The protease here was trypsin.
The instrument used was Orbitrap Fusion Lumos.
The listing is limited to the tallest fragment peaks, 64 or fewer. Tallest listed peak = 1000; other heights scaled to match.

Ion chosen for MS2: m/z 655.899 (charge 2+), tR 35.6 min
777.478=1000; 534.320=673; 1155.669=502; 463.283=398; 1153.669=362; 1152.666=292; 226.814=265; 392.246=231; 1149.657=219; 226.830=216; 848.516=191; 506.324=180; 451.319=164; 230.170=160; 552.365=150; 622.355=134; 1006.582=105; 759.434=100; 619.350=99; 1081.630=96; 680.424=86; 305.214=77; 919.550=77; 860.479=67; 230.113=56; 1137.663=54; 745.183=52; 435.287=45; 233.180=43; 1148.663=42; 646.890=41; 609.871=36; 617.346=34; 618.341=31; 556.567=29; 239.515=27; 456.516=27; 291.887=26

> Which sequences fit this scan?
(tmtpro)-SAAPGATK(tmtpro)
Confidence: 99%
Runners-up: none close

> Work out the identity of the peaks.
230.113 int(GAT); 305.214 tag ion; 392.246 b1; 435.287 a2; 451.319 y1; 463.283 b2; 506.324 a3; 534.320 b3; 552.365 y2; 646.890 precursor-H2O²⁺; 680.424 y4; 759.434 b6; 777.478 y5; 848.516 y6; 860.479 b7; 919.550 y7

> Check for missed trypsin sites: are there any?
No missed cleavages.

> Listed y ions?
y1, y2, y4, y5, y6 and y7.

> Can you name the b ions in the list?
b1, b2, b3, b6 and b7.